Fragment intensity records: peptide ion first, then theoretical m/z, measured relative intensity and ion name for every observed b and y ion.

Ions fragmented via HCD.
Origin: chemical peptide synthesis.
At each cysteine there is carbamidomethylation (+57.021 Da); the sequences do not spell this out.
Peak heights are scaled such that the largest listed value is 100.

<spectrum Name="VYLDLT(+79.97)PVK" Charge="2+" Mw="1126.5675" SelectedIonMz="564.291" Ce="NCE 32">
<m_z>147.113 263.139 343.234 637.332 752.359 865.443 1028.506</m_z>
<height>35.0 59.0 45.0 20.0 45.0 100.0 32.0</height>
<ann>"y1" "b2" "y3" "y5" "y6" "y7" "y8"</ann>
</spectrum>

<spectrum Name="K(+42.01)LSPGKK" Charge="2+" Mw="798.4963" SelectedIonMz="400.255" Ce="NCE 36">
<m_z>147.113 275.208 284.197 327.203 429.282 516.314</m_z>
<height>100.0 3.0 85.0 23.0 15.0 24.0</height>
<ann>"y1" "y2" "b2" "b6(2+)" "y4" "y5"</ann>
</spectrum>

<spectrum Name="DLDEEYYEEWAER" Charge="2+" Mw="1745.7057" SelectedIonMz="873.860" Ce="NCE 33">
<m_z>175.119 229.118 304.162 344.145 375.199 473.188 561.278 602.230 690.321 765.294 819.363 982.427 1145.490 1274.532 1403.575 1518.602</m_z>
<height>31.0 49.0 16.0 45.0 26.0 15.0 42.0 12.0 35.0 5.0 63.0 100.0 100.0 46.0 16.0 25.0</height>
<ann>"y1" "b2" "y2" "b3" "y3" "b4" "y4" "b5" "y5" "b6" "y6" "y7" "y8" "y9" "y10" "y11"</ann>
</spectrum>

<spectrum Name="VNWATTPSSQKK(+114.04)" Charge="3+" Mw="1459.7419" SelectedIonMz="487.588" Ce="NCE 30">
<m_z>214.119 261.156 389.251 394.717 400.198 445.241 471.235 517.309 572.283 604.341 624.323 691.373 788.426 889.474 990.521 1061.559</m_z>
<height>50.0 14.0 17.0 100.0 19.0 18.0 9.0 5.0 3.0 31.0 9.0 38.0 94.0 12.0 18.0 11.0</height>
<ann>"b2" "y1" "y2" "y6(2+)" "b3" "y7(2+)" "b4" "y3" "b5" "y4" "y10(2+)" "y5" "y6" "y7" "y8" "y9"</ann>
</spectrum>

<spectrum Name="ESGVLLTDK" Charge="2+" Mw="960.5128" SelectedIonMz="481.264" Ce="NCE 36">
<m_z>147.113 217.082 262.140 274.103 295.181 363.187 373.172 476.271 486.256 589.356 688.424 745.445 832.477</m_z>
<height>30.0 9.0 51.0 5.0 2.0 100.0 5.0 66.0 1.0 86.0 5.0 18.0 6.0</height>
<ann>"y1" "b2" "y2" "b3" "y5(2+)" "y3" "b4" "y4" "b5" "y5" "y6" "y7" "y8"</ann>
</spectrum>